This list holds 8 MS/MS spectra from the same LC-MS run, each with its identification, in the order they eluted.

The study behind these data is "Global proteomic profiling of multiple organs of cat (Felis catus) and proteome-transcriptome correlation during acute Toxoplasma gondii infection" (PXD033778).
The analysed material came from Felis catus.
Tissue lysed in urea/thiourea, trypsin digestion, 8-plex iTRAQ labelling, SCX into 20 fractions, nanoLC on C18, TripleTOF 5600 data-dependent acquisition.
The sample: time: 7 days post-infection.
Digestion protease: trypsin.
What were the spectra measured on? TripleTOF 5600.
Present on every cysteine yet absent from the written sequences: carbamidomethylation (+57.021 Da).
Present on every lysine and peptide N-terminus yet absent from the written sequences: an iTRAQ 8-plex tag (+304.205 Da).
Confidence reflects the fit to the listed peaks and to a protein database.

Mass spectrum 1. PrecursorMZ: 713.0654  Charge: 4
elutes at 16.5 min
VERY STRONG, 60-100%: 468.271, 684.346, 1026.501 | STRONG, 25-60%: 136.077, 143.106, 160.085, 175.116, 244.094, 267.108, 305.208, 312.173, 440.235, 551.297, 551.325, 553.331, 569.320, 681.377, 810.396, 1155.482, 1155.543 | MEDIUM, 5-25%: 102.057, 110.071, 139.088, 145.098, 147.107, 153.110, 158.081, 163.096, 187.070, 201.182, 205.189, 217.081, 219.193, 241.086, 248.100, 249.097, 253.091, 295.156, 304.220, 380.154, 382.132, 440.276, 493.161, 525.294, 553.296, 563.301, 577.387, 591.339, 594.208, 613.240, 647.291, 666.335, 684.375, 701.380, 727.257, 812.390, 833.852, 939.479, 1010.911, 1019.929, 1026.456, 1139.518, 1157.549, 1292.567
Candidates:
1) YTDQGGEEEEDHESEEQLQHR (firm)
Peak labels:
110.071: immonium H
136.077: immonium Y
175.116: y1
187.070: int(GE)
217.081: int(TD)
244.094: int(DQ)
249.097: int(HE-H2O)
253.091: int(DH)
267.108: int(HE)
295.156: y2-NH3
312.173: y2
382.132: int(EDH)
440.235: y3
440.276: a1
468.271: b1
553.331: y4
569.320: b2
666.335: b3-H2O
681.377: y5
684.346: b3
939.479: y7
1010.911: y17-NH3^2
1026.501: y8
1155.543: y9

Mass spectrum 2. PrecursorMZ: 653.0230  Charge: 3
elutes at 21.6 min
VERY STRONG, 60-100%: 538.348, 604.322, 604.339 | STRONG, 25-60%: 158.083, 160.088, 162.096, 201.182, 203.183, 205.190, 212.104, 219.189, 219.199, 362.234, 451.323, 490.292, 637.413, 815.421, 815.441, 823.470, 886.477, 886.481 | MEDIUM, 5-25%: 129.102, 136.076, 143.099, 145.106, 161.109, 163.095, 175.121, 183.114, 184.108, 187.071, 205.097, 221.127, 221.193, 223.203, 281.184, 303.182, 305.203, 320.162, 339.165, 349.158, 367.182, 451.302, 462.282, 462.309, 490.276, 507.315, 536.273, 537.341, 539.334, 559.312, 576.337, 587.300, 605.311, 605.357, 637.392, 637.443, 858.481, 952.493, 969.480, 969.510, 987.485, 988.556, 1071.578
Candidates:
1) GQNPNATFGEVSK (firm)
Peak labels:
320.162: int(ATF)
362.234: b1
451.323: y1
490.292: b2
538.348: y2
576.337: a3
587.300: b3-NH3
604.339: b3
637.413: y3
815.441: b5
823.470: y5
886.477: b6
969.510: b7-H2O
1071.578: y7

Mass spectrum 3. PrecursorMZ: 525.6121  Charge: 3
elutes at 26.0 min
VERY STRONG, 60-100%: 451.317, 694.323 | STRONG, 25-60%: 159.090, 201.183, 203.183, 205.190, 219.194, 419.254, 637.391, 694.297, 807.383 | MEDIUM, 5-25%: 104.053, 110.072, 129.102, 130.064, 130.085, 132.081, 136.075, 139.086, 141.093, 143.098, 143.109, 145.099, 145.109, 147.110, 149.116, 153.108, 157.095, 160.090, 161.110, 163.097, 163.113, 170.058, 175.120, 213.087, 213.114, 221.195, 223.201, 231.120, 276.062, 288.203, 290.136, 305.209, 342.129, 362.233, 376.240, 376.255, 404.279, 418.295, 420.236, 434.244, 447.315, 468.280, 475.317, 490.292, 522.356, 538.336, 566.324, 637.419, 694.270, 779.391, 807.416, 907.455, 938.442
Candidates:
1) NCDLMWK (firm)
Peak labels:
104.053: immonium M
159.090: immonium W
305.209: cleaved tag
419.254: b1
451.317: y1
637.391: y2
694.323: b3
807.383: b4
938.442: b5

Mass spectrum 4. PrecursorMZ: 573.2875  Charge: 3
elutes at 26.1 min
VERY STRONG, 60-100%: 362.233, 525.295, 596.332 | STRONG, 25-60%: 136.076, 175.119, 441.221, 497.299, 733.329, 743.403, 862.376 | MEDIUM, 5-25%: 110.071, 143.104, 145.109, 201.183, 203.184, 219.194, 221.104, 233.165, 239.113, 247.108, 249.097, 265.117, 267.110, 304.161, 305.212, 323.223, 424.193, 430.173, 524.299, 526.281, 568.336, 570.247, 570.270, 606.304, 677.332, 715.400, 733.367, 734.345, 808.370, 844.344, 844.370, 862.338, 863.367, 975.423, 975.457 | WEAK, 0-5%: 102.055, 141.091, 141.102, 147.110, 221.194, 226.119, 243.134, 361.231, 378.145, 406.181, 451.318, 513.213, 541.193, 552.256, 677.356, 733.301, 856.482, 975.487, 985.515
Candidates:
1) GYAFIEYEHER (firm)
Peak labels:
102.055: immonium E
110.071: immonium H
136.076: immonium Y
175.119: y1
239.113: int(EH-CO)
243.134: int(IE)
249.097: int(EH-H2O)
267.110: int(EH)
304.161: y2
305.212: cleaved tag
362.233: b1
424.193: y3-NH3
430.173: int(YEH)
441.221: y3
497.299: a2
525.295: b2
552.256: y4-H2O
568.336: a3
570.270: y4
596.332: b3
733.329: y5
743.403: b4
844.370: y6-H2O
856.482: b5
862.376: y6
975.457: y7
985.515: b6

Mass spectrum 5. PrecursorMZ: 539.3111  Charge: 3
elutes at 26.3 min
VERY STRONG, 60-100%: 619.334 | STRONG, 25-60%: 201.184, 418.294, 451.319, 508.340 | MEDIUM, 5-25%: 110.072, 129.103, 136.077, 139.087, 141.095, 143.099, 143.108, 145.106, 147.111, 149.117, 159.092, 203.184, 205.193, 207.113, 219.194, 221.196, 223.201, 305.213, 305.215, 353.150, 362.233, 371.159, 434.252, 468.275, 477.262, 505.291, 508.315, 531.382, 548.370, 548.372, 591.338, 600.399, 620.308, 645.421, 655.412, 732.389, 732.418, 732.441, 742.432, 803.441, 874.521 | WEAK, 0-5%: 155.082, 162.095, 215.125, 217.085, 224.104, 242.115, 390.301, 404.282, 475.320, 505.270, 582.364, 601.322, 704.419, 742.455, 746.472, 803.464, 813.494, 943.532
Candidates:
1) EANLAASFGK (firm)
Peak labels:
305.213: cleaved tag
434.252: b1
451.319: y1
505.291: b2
508.340: y2
591.338: a3
601.322: b3-H2O
619.334: b3
655.412: y3
704.419: a4
732.418: b4
742.432: y4
803.464: b5
943.532: b7-H2O

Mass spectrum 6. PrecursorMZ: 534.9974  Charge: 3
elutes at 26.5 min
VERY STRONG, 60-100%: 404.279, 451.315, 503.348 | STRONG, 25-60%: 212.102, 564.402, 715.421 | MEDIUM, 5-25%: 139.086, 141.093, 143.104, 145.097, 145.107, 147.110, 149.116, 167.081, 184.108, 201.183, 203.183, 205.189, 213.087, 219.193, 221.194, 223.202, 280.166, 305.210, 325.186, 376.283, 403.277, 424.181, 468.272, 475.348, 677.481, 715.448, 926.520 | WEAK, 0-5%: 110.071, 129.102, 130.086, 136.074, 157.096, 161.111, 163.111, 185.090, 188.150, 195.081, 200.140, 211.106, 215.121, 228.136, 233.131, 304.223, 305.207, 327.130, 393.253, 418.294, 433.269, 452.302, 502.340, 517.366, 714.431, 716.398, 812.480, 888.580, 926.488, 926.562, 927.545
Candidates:
1) VVPDPNIIK (good)
Peak labels:
184.108: int(PN-CO)
185.090: int(PD-CO)
212.102: int(PN)
213.087: int(PD)
305.210: cleaved tag
325.186: int(PNI)
327.130: int(DPN)
376.283: a1
404.279: b1
424.181: int(PDPN)
451.315: y1
475.348: a2
503.348: b2
564.402: y2
677.481: y3
715.421: b4
812.480: b5
888.580: y5
926.520: b6

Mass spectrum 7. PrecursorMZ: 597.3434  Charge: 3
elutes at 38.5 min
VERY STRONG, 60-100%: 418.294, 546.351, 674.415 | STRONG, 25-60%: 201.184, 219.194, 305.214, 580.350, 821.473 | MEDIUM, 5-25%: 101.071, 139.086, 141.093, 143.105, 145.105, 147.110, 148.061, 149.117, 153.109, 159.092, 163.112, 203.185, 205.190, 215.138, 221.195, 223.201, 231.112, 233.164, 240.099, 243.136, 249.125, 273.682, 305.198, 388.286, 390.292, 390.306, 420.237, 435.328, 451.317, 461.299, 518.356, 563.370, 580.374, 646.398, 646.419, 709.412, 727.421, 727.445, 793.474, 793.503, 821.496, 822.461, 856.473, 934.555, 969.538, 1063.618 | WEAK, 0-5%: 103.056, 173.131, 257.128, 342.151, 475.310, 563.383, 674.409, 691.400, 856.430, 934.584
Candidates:
1) LQQFLEFKE (firm)
Peak labels:
101.071: immonium Q
148.061: y1
390.306: a1
418.294: b1
518.356: a2
546.351: b2
580.350: y2
580.374: int(FK)
646.419: a3
674.415: b3
709.412: y3-H2O
727.421: y3
821.473: b4
856.473: y4
934.555: b5
969.538: y5
1063.618: b6

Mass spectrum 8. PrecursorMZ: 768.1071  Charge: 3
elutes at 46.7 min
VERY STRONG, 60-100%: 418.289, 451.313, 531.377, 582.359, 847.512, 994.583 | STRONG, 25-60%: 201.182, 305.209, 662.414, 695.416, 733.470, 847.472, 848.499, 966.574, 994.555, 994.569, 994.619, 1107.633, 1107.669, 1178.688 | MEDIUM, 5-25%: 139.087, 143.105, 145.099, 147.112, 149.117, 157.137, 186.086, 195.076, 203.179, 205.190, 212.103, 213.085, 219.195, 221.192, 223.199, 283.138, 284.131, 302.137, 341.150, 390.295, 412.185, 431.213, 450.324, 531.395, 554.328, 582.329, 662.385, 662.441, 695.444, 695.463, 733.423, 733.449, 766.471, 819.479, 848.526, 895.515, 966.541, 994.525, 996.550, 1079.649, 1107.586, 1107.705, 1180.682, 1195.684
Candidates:
1) ILMANFLAQTEALMK (firm)
Peak labels:
186.086: int(AN)
305.209: cleaved tag
390.295: a1
418.289: b1
451.313: y1
531.377: b2
582.359: y2
662.414: b3
695.444: y3
733.449: b4
766.471: y4
847.512: b5
895.515: y5
966.574: a6
994.569: b6
1079.649: a7
1107.586: y7-NH3
1107.669: b7
1178.688: b8
1195.684: y8